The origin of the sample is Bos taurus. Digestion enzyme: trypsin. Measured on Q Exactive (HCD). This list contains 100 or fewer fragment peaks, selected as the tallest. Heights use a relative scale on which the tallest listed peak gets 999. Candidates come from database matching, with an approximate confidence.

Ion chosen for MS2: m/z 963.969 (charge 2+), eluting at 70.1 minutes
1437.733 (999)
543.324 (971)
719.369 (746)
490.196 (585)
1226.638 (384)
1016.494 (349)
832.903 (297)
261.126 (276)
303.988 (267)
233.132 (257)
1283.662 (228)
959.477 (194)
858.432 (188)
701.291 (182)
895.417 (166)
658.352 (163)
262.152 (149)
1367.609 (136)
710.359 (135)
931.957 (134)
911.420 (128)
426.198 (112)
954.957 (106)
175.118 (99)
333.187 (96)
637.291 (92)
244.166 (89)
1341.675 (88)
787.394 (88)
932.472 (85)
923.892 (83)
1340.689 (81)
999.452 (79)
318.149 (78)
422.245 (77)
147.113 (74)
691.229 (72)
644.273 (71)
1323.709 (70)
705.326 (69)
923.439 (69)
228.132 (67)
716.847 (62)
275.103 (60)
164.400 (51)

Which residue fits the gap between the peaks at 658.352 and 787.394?
Peak-to-peak difference 129.042; matches glutamate (E), residue mass 129.043.

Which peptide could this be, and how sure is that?
M(+15.99)LGGDPGGPLGTAEDPLASR
Estimated probability: 0.99

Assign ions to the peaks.
y15 = 1437.73 | y5 = 543.32 | y15 2+ = 719.37 | b5 = 490.20 | y12 = 1226.64 | y10 = 1016.49 | b2 = 261.13 | a2 = 233.13 | y13 = 1283.66 | y9 = 959.48 | y8 = 858.43 | b8 = 701.29 | y6 = 658.35 | y2 = 262.15 | y15-H2O 2+ = 710.36 | b10 = 911.42 | b5-CH4SO = 426.20 | p-H2O 2+ = 954.96 | y1 = 175.12 | y3 = 333.19 | b8-CH4SO = 637.29 | y7 = 787.39 | y14 = 1340.69 | b3 = 318.15 | b7 = 644.27 | internal-LGG = 228.13

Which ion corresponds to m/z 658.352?
m/z 658.352 = y6; the last 6 residues (DPLASR), charge 1+.

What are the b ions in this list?
b2, b3, b5, b7, b8 and b10.

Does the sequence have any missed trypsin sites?
No missed cleavages.

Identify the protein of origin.
Kinesin family member 13B (KIF13B, A0A3Q1NM85), residues 1835 to 1854.